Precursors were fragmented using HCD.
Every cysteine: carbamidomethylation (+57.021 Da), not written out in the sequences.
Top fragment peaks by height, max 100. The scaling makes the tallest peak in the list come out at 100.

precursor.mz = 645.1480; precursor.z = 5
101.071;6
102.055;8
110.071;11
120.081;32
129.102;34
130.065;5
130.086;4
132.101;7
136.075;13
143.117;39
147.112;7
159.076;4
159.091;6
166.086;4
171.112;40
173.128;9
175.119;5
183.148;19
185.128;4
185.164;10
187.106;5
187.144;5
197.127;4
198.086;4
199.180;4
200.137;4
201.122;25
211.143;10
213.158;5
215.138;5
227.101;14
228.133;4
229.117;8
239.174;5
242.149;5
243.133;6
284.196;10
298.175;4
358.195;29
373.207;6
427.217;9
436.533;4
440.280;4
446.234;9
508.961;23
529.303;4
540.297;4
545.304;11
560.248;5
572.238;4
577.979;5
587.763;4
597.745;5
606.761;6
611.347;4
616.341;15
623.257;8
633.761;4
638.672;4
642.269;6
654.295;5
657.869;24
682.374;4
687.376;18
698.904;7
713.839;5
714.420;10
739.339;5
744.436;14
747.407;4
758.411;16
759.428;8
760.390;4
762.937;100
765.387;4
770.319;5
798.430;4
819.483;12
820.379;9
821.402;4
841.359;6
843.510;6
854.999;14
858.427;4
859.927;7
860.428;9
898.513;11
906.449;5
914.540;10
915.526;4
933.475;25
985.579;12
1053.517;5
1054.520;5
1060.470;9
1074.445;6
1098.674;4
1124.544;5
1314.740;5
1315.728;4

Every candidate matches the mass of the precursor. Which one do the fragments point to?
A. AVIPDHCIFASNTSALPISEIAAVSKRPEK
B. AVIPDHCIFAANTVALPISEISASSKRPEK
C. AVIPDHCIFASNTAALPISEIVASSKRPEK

Candidate A, AVIPDHCIFASNTSALPISEIAAVSKRPEK.

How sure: 0.98
Ions assigned: 147.112: y1, 373.207: y3, 187.106: y3²⁺, 529.303: y4, 744.436: y6, 843.510: y7, 914.540: y8, 985.579: y9, 1098.674: y10, 1314.740: y12, 657.869: y12²⁺, 714.420: y13²⁺, 762.937: y14²⁺, 508.961: y14³⁺, 819.483: y15²⁺, 854.999: y16²⁺, 898.513: y17²⁺, 171.112: b2, 284.196: b3, 906.449: b8, 1053.517: b9, 1124.544: b10, 713.839: b13²⁺, 129.102: y1-H2O, 130.086: y1-NH3, 143.117: a2, 159.076: int AS, 173.128: int IS-CO, 183.148: int IP-CO, 185.128: int AL, 185.164: int VI-CO, 201.122: int IS, 211.143: int IP, 213.158: int VI, 215.138: int EI-CO, 227.101: int PE, 242.149: int AAV, 243.133: int EI, 298.175: int PIS, 427.217: int PISE, 623.257: int PDHCI, 102.055: Imm-E, 110.071: Imm-H, 120.081: Imm-F, 1054.520: b9 iso1